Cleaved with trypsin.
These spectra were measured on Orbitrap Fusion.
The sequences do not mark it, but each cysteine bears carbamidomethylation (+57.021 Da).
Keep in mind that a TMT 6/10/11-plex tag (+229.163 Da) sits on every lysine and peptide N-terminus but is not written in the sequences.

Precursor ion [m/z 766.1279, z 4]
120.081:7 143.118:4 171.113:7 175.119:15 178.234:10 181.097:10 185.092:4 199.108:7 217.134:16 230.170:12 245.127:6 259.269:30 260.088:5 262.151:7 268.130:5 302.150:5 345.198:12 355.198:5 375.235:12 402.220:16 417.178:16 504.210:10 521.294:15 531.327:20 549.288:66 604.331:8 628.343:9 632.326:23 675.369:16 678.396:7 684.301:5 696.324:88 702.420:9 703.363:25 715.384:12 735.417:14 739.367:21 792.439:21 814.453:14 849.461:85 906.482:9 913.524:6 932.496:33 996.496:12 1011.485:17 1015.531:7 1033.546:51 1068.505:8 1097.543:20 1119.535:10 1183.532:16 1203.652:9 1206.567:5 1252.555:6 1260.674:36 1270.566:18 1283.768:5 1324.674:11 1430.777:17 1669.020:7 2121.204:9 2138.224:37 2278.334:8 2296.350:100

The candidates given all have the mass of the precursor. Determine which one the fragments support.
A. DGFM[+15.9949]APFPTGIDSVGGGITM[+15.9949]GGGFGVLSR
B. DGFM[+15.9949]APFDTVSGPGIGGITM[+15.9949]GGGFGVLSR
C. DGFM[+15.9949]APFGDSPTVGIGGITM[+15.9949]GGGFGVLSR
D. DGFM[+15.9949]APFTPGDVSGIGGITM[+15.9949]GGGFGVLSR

Answer C: DGFM[+15.9949]APFGDSPTVGIGGITM[+15.9949]GGGFGVLSR.

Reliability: high, 99%
Assignments:
m/z 120.081: Imm-F
m/z 143.118: int GI-CO
m/z 171.113: int GI
m/z 175.119: y1
m/z 181.097: int PT-H2O
m/z 185.092: int SP
m/z 199.108: int PT
m/z 230.170: intact tag
m/z 245.127: y2-NH3
m/z 260.088: int GDS
m/z 262.151: y2
m/z 302.150: int PFG
m/z 345.198: b1
m/z 355.198: int PTVG
m/z 375.235: y3
m/z 402.220: b2
m/z 417.178: int PFGD
m/z 504.210: int PFGDS
m/z 521.294: a3
m/z 531.327: y5
m/z 549.288: b3
m/z 632.326: b4-CH4SO
m/z 678.396: y6
m/z 696.324: b4
m/z 703.363: b5-CH4SO
m/z 735.417: y7
m/z 792.439: y8
m/z 849.461: y9
m/z 932.496: y10-CH4SO
m/z 996.496: y10
m/z 1011.485: b7
m/z 1033.546: y11-CH4SO
m/z 1068.505: b8
m/z 1097.543: y11
m/z 1119.535: b9-CH4SO
m/z 1183.532: b9
m/z 1203.652: y13-CH4SO
m/z 1206.567: b10-CH4SO
m/z 1252.555: b10-H2O
m/z 1260.674: y14-CH4SO
m/z 1270.566: b10
m/z 1324.674: y14
m/z 1430.777: y16-CH4SO
Probable co-eluting peptide: GDLAEVVVNALKPIQDR, 3+, precursor 765.79. Ions: y5 628.343, b5 715.384, b6 814.453, b7 913.524, y9 1283.768